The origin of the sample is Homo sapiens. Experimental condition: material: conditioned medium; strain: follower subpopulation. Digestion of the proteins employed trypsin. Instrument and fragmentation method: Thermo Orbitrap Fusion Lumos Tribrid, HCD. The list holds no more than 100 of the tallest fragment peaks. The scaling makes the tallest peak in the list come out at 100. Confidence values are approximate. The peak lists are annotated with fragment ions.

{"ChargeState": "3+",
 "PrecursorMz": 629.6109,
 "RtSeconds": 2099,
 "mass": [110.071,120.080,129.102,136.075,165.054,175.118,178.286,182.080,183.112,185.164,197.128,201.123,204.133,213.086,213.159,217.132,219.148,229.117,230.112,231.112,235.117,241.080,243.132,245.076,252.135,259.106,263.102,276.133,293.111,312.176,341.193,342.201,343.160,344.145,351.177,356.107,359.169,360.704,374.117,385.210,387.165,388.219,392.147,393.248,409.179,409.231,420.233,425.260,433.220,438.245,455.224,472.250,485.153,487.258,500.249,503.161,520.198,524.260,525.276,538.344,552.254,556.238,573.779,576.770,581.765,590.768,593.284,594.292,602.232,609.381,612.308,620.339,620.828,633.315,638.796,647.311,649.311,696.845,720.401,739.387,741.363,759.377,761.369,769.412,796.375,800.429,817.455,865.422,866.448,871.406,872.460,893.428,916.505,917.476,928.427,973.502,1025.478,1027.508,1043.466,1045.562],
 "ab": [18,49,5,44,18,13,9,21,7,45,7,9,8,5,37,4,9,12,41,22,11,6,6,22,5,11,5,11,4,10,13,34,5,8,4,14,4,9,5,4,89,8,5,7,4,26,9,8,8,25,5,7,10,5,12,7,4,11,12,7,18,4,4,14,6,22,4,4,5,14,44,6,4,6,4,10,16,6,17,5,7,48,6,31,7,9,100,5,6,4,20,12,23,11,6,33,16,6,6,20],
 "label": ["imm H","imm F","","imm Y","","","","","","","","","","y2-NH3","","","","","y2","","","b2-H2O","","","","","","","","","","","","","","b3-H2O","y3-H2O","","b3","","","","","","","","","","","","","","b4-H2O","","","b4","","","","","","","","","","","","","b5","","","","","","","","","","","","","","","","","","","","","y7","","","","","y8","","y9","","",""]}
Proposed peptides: {"EEDEVYPPGPYHPFPN": "90%"}
Molecular formula: C88H115N19O28
Calculated monoisotopic mass: 1885.8159 Da
Source protein: Neurosecretory protein VGF (VGF, O15240)
Location: 533-548
Residues whose order the peaks leave open: E1-D3, Y6-P7, P10-F14, P15-N16